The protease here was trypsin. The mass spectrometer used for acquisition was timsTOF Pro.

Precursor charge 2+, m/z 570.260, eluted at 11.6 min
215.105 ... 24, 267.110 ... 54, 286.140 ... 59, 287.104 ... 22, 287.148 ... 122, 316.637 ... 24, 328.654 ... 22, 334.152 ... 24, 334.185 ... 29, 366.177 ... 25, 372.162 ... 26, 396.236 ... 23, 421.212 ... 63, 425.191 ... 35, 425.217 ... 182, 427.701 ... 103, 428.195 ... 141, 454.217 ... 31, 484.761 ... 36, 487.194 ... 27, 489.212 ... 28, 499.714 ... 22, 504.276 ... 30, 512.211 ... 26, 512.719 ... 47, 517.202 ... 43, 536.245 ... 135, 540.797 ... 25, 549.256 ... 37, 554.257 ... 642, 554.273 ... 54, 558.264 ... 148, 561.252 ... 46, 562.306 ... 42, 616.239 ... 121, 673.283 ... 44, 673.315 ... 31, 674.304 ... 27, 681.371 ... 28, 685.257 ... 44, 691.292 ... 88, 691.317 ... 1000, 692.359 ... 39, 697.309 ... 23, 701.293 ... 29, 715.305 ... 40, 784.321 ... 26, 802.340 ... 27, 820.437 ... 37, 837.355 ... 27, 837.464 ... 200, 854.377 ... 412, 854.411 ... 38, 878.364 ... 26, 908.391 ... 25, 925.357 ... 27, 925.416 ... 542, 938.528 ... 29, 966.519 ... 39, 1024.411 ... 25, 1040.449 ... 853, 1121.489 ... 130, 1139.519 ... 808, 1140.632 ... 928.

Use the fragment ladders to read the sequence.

Precursor neutral mass is 1138.505 Da (m/z 570.260, charge state 2+).

Reading from the C-terminal end, the y series starts at water plus a proton (19.018):
y(n) 425.217: +406.199 = an unresolved gap
y(n) 554.257: +129.040 = E
y(n) 691.317: +137.060 = H
y(n) 854.377: +163.060 = Y
y(n) 925.416: +71.039 = A
y(n) 1040.449: +115.033 = D
MH+ - last y ion: 99.06 = V

b ladder from the N-terminus, baseline proton = 1.007:
b2 215.105: +214.098 = tentatively D + V, order unknown
b3 286.140: +71.035 = A
b(n) 715.305: +429.165 = an unresolved gap
b(n) 802.340: +87.035 = S
Last b ion to whole peptide (MH+, less water): 319.16 = tentatively R + Y, order unknown

Sequence with mass gaps: VDAYHES<319.16>.

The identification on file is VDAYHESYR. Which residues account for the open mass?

319.16 = YR (calculated 319.164)
Total: 1138.504 Da calculated, 1138.505 Da from the precursor.

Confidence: confident, 99%
Annotated peaks:
ion	m/z
y3	425.217
y4	554.257
y5	691.317
y6	854.377
y6^2	427.701
y7	925.416
y8	1040.449
b2	215.105
b3	286.140
b6	715.305
b7	802.340
y4-H2O	536.245
y5-H2O	673.315
y6-NH3	837.355
y7-NH3	908.391
y8-NH3^2	512.211
b7-H2O	784.321
precursor-H2O^2	561.252
precursor	1139.519
internal HE	267.110
internal DAYH	487.194
internal YHES	517.202